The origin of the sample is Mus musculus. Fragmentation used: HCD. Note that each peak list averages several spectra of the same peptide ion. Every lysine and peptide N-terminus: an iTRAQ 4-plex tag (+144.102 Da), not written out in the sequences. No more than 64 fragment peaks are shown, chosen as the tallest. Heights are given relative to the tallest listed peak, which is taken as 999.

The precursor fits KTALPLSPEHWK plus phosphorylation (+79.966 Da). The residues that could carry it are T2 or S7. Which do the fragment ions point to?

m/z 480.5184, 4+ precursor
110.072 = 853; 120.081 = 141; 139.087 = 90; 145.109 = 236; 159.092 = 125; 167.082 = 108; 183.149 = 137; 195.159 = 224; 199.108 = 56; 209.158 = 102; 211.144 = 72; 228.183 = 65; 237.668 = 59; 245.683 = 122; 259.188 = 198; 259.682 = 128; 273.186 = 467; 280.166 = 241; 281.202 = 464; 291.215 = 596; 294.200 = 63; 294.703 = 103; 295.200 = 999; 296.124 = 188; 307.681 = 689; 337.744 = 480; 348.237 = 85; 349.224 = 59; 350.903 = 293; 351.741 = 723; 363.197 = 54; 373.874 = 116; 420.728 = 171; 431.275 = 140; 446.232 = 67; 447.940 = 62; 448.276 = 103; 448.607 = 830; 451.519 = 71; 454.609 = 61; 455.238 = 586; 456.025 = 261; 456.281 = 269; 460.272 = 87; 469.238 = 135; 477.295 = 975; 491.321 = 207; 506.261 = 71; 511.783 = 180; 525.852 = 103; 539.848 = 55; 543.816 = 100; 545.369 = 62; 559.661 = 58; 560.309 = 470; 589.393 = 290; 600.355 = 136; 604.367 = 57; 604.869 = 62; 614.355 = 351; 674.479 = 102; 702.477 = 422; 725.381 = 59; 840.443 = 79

The site is S7: KTALPLS[Phospho]PEHWK. b3^2+ at 295.200, b4^2+ at 351.741 and b4 at 702.477 will fit S7 but will not fit T2.

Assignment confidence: near certain, 99%
Annotated peaks: 291.22 y1, 477.30 y2, 614.36 y3, 307.68 y3^2+, 840.44 y5, 420.73 y5^2+, 209.16 b1^2+, 259.68 b2^2+, 589.39 b3, 295.20 b3^2+, 702.48 b4, 351.74 b4^2+, 460.27 y2-NH3, 725.38 y4-H2O, 363.20 y4-H2O^2+, 455.24 y6-H3PO4^2+, 511.78 y7-H3PO4^2+, 560.31 y8-H3PO4^2+, 491.32 b7-H3PO4^2+, 539.85 b8-H3PO4^2+, 604.37 b9-H3PO4^2+, 674.48 a4, 456.03 p-H3PO4^4+, 183.15 internal LP-CO, 211.14 internal LP, 110.07 imm. H, 159.09 imm. W, 145.11 whole tag, 456.28 p-H3PO4^4+ iso1, 604.87 b9-H3PO4^2+ iso1